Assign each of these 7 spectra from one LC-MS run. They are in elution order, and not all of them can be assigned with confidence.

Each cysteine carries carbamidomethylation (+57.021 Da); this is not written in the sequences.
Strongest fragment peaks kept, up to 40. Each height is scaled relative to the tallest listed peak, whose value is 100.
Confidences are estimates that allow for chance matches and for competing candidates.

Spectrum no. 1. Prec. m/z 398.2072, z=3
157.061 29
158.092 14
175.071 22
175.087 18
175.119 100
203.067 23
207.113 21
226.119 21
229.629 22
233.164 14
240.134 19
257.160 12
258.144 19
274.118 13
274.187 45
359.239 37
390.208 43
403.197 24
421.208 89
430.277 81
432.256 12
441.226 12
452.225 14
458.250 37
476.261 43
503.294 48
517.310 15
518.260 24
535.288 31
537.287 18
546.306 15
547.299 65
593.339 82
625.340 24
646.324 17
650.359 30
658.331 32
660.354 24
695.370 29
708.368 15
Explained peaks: -
ID: unidentified

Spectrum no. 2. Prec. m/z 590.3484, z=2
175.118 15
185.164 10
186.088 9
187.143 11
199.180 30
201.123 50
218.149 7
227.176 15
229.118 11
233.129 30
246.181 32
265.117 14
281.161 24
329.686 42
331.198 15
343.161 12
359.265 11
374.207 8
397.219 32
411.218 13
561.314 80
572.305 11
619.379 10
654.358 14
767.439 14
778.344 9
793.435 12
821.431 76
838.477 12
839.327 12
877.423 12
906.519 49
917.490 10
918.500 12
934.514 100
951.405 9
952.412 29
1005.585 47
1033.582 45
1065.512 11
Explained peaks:
- y2, 246.181
- b4 2+, 281.161
- b5 2+, 329.686
- y3, 359.265
- int(PYL), 374.207
- b6 2+, 411.218
- b4, 561.314
- y5, 619.379
- a6, 793.435
- b6, 821.431
- a7, 906.519
- b7-NH3, 917.490
- b7, 934.514
- a8, 1005.585
- b8, 1033.582
ID: RLYQPYLVK, probability 0.75

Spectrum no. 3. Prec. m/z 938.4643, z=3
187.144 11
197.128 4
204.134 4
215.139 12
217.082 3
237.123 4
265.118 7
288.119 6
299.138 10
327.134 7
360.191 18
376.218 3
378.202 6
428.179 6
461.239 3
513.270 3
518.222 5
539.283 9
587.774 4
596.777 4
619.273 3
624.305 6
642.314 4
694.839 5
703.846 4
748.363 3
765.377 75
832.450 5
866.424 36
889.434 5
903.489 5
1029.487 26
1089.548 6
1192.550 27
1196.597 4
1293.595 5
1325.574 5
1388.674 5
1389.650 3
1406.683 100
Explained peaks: -
ID: unidentified

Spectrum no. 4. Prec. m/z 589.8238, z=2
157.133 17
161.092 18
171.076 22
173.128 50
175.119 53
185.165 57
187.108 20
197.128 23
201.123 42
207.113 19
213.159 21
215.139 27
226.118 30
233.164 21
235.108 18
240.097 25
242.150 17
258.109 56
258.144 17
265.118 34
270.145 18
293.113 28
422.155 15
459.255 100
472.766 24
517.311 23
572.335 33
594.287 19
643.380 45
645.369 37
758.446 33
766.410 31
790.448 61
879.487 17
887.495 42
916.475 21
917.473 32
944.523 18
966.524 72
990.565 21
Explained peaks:
- a2, 161.092
- b2-H2O, 171.076
- b3-H2O, 258.109
- y4, 459.255
- y6, 643.380
- y7, 790.448
- y9, 990.565
ID: STSLFALPQSK, probability 0.95
Elemental formula: C53H87N13O17
Mass error: -1.1 ppm

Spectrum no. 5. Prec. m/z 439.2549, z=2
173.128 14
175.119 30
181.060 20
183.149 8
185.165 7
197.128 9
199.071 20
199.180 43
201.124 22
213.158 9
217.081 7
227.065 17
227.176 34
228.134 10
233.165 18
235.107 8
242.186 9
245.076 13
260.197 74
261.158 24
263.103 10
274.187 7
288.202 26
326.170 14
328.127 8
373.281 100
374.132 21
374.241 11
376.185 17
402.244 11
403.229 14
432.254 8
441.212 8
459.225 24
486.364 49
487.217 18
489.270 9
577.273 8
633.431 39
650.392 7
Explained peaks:
- int(LL-CO), 199.180
- a2, 217.081
- b2-H2O, 227.065
- int(LL), 227.176
- int(FL-CO), 233.165
- int(DF-CO), 235.107
- y2-H2O, 242.186
- b2, 245.076
- y2, 260.197
- int(FL), 261.158
- int(DF), 263.103
- y3, 373.281
- b3-H2O, 374.132
- int(FLL), 374.241
- int(DFL), 376.185
- y4, 486.364
- b4-H2O, 487.217
- int(DFLL), 489.270
- y5, 633.431
ID: EDFLLIK, probability 0.80

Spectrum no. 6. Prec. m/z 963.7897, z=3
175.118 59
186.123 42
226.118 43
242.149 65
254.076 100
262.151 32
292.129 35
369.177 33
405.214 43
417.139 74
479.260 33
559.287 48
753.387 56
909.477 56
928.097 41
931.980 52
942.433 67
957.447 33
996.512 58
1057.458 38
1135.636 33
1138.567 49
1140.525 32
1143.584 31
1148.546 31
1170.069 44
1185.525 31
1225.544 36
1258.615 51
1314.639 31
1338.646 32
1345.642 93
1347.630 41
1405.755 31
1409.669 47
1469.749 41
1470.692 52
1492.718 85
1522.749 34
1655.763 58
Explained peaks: -
ID: not identified

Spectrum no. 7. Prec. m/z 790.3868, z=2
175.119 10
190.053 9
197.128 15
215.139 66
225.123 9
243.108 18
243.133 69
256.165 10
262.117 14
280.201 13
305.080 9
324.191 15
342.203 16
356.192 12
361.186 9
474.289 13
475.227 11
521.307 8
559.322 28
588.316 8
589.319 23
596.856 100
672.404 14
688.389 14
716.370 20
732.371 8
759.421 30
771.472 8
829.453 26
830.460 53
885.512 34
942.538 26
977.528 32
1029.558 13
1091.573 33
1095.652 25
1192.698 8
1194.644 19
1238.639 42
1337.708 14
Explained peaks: -
ID: no reliable match
Part of the spectrum fits: EIVFNFAAVDVLDK, 2+, precursor 790.42. Ions: b2 243.133, b3 342.203, y4 474.289, y5 589.319, y6 688.389, y7 759.421, y8 830.460, y9 977.528, y10 1091.573, y11 1238.639, y12 1337.708

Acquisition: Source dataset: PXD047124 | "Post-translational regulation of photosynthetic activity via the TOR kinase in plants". Taxon: Nicotiana benthamiana. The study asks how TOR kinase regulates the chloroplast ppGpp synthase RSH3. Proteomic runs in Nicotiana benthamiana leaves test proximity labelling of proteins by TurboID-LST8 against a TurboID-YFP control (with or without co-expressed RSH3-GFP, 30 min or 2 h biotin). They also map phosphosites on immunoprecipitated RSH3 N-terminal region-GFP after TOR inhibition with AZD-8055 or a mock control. Experimental condition: material: leaf; treatment: biotin labelling; extract: streptavidin enrichment of biotinylated proteins. Proteolysis: trypsin. Acquisition: HCD on Q Exactive.